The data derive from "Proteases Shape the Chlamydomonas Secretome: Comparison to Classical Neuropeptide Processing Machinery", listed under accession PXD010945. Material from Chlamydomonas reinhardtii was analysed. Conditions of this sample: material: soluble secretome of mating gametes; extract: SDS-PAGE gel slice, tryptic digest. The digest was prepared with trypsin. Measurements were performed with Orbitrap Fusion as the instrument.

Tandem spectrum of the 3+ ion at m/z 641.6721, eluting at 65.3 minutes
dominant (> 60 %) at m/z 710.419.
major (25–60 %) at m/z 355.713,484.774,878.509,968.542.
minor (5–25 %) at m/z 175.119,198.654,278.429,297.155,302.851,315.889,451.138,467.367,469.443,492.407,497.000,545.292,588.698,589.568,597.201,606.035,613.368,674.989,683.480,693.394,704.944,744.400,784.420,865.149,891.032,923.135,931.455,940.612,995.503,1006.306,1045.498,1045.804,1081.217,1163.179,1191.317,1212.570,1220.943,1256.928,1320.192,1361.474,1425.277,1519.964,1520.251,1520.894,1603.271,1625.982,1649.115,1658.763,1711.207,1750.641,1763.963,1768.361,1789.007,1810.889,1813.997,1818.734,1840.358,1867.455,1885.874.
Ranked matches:
1) KAGAVEEVM[Oxidation]NPAPPEVLR (90%)
Elemental formula: C83H139N23O27S; Monoisotopic mass: 1921.9931 Da; Precursor error: +0.7 ppm; Share of listed intensity explained: 31%; Backbone bonds with an ion: 6 of 17; From protein: RRM domain-containing protein (CHLRE_02g104650v5, A0A2K3E2H4); Location: 197-214; Organism: Chlamydomonas reinhardtii; Measured neutral mass: 1921.994 Da; Stretches of unproven order: K1-V8, P11-A12, P14-L17
Interpreted peaks:
- 175.12: y1
- 613.37: y5
- 710.42: y6
- 355.71: y6++
- 878.51: y8
- 784.42: b8
- 931.46: b9
- 1045.50: b10
- 693.39: y6-NH3